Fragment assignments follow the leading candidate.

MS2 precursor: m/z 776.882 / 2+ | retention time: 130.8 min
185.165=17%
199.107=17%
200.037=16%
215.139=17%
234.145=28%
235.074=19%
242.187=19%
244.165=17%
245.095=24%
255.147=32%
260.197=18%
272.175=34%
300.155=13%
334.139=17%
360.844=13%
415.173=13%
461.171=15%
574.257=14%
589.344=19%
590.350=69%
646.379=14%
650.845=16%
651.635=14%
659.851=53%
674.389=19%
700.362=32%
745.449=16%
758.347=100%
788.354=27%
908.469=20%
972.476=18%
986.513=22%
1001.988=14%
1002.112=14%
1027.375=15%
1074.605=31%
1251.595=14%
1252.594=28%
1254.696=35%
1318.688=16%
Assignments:
234.145 → y2 +KS
646.379 → y6
745.449 → y7 +V
1074.605 → y10 +TDI
1318.688 → y12 +PM[Oxidation]
659.851 → y12^2
235.074 → b2 +SM[Oxidation]
1254.696 → y12-64
650.845 → y12-18^2
300.155 → int DLA
461.171 → int PM[Oxidation]TD
574.257 → int PM[Oxidation]TDI
Suggested sequence: SM[Oxidation]PM[Oxidation]TDIVDLALKS (good)
Modifications: oxidation on M2 and oxidation on M4
Elemental formula: C65H113N15O24S2
Backbone bonds with an ion: 5 of 13
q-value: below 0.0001
Neutral mass: 1551.749 Da
Order not fixed by the main ion series: S1-M2, P3-M4, T5-I7, D9-L12, K13-S14

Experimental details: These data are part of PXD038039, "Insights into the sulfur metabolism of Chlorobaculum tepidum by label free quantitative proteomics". Source species: Chlorobaculum tepidum TLS. Experimental condition: material: whole cell lysate; time: 20 hours post incubation. Digestion of the proteins employed trypsin. How were the ions fragmented? By HCD.